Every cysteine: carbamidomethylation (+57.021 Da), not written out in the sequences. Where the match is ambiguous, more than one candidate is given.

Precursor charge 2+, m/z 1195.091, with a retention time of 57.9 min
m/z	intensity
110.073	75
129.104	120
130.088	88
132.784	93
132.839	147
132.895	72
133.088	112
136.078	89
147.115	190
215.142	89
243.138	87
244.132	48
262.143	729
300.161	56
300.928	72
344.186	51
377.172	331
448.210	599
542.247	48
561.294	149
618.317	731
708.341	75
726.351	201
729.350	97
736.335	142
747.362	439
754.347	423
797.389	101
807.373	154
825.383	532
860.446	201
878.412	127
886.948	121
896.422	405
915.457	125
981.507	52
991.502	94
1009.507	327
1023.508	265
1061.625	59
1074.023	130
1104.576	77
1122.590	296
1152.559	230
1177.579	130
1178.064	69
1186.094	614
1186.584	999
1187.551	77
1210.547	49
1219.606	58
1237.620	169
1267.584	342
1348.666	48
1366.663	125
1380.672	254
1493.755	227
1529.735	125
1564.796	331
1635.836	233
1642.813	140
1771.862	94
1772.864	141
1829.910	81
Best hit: ELTSEGHAALIDEYIEGLADDK, probability 0.99
Theoretical neutral mass: 2388.1333 Da; Source protein: ATP synthase subunit b (atpF, A0A4R9CM30); Protein positions: 147-168; Residues the ladder does not order: E1-L2, S4-E5
Annotation: imm(H) = 110.07; y1-H2O = 129.10; y1-NH3 = 130.09; imm(Y) = 136.08; y1 = 147.12; a2 = 215.14; b2 = 243.14; y2-H2O = 244.13; y2 = 262.14; internal-IEG = 300.16; b3 = 344.19; y3 = 377.17; y4 = 448.21; b5-H2O = 542.25; y5 = 561.29; y6 = 618.32; a7 = 726.35; y7-H2O = 729.35; b7-H2O = 736.34; y7 = 747.36; b7 = 754.35; a8 = 797.39; b8-H2O = 807.37; b8 = 825.38; y8 = 860.45; b9-H2O = 878.41; y16++ = 886.95; b9 = 896.42; y17++ = 915.46; a10 = 981.51; b10-H2O = 991.50; b10 = 1009.51; y9 = 1023.51; y20++ = 1074.02; b11-H2O = 1104.58; b11 = 1122.59; y10 = 1152.56; prec-H2O++ = 1186.09; prec-NH3++ = 1186.58; b12-H2O = 1219.61; b12 = 1237.62; y11 = 1267.58; b13-H2O = 1348.67; b13 = 1366.66; y12 = 1380.67; y13 = 1493.76; b14 = 1529.74; y14 = 1564.80; y15 = 1635.84; b15 = 1642.81; b16 = 1771.86; b16 isotope = 1772.86; y17 = 1829.91

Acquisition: Conditions of this sample: material: bacterial cells; medium: meat simulation medium; time: exponential growth phase. Digestion of the proteins employed trypsin. Fragmentation was carried out by HCD, with Q Exactive HF-X as the instrument.